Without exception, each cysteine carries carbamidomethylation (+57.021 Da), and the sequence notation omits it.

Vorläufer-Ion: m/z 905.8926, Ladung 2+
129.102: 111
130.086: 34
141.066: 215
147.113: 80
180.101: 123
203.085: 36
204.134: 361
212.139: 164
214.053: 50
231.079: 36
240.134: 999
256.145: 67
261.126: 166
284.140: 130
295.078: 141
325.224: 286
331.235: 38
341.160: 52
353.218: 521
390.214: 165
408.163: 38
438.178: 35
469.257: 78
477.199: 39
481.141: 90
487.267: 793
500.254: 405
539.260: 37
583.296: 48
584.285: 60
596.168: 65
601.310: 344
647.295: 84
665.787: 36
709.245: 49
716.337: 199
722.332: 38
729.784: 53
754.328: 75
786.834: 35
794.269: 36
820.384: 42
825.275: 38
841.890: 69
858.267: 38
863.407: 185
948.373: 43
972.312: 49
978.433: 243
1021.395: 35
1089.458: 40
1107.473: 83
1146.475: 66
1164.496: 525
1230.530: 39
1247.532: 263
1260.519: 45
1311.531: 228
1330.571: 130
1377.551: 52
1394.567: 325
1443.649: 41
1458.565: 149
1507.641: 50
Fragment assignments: y4 = 487.27; y10 = 1164.50; b5 = 500.25; y2 = 204.13; y5 = 601.31; y11-CH4SO = 1247.53; y8 = 978.43; y11 = 1311.53; y6 = 716.34; y7 = 863.41; y3 = 390.21; int PW = 284.14; y1-H2O = 129.10; b6 = 647.30; y9 = 1107.47; y1 = 147.11; y4-H2O = 469.26; int PW-CO = 256.15; y10-H2O = 1146.48; y5-NH3 = 584.29; int PWG = 341.16; b12-CH4SO = 1260.52; b9 = 948.37; y9-H2O = 1089.46; y1-NH3 = 130.09
Top hit: (ac)-GGVIMM(ox)GEDFDNPWGK (leaning, 80%) / none of these (doubtful, 20%)
Measured neutral mass: 1809.771 Da

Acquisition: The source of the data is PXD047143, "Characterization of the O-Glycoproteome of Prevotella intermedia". The sample material stems from Prevotella intermedia ATCC 25611 = DSM 20706. Conditions of this sample: strain: ATCC 25611. Protease used: trypsin. These spectra were measured on Orbitrap Fusion Lumos.